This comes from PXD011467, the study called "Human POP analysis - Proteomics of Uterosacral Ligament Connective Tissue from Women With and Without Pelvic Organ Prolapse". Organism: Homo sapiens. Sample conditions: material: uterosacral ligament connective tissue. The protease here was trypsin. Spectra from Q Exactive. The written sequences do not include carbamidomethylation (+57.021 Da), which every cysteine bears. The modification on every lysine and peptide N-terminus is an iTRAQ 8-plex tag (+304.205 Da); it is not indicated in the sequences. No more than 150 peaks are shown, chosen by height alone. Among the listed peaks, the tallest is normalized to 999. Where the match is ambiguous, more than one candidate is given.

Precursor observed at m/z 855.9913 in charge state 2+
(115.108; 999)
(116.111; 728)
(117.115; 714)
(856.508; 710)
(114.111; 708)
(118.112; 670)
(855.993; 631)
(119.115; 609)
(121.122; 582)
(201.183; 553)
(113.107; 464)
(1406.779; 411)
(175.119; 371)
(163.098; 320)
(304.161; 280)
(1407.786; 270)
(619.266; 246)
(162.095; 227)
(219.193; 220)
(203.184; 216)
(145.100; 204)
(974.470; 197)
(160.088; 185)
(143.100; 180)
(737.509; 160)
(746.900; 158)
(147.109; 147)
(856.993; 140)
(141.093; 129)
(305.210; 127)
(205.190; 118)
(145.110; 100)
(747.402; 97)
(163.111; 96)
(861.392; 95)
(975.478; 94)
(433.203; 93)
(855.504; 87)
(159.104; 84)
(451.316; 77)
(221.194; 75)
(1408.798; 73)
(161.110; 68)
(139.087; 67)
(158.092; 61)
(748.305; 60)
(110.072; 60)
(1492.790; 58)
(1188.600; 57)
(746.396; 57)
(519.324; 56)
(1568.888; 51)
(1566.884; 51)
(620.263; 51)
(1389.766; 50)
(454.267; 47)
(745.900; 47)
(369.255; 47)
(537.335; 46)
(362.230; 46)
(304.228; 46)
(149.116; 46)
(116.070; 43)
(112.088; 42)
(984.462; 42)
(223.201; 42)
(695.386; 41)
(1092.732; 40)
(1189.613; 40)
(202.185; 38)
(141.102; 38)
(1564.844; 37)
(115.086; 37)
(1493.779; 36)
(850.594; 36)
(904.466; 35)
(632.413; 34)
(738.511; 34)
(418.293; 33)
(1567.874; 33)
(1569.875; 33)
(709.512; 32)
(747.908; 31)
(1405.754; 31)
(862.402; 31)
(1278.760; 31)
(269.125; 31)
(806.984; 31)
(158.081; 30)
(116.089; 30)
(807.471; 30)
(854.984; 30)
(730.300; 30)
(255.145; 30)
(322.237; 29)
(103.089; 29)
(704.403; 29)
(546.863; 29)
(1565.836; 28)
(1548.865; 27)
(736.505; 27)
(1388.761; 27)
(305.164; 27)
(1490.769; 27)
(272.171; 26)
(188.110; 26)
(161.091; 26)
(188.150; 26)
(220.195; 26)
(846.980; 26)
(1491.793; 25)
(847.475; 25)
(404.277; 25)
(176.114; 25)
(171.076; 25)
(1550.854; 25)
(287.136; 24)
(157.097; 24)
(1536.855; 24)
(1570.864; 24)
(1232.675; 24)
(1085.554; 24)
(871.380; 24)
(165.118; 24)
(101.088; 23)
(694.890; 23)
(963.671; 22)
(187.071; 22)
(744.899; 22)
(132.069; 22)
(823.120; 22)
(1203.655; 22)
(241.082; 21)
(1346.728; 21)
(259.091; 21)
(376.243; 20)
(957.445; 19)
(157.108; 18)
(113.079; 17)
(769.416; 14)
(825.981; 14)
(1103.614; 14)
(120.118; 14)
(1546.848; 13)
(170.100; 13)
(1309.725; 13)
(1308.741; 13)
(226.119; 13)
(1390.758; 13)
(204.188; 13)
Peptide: KLLEGEEER [almost certain]
Mods: only the fixed ones | Share of listed intensity explained: 52% | Backbone bonds with an ion: 7 of 8 | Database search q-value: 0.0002
Fragment matches:
imm. R-NH3	112.088
reporter ion	113.107
reporter ion	114.111
reporter ion	115.108
reporter ion	116.111
reporter ion	117.115
reporter ion	118.112
reporter ion	119.115
reporter ion	120.118
reporter ion	121.122
y1-H2O	157.108
y1-NH3	158.092
y1	175.119
y2-NH3	287.136
y2	304.161
y2 M+1	305.164
cleaved tag	305.210
y3	433.203
b4^2	546.863
y5	619.266
b7^2	704.403
a1	709.512
y6-H2O	730.300
b1	737.509
b1 M+1	738.511
y6	748.305
parent-H2O^2	846.980
parent-H2O^2 M+1	847.475
b2	850.594
parent^2	855.993
y7	861.392
y7 M+1	862.402
y8-NH3	957.445
b3	963.671
y8	974.470
y8 M+1	975.478
b4	1092.732
b6	1278.760
b8	1536.855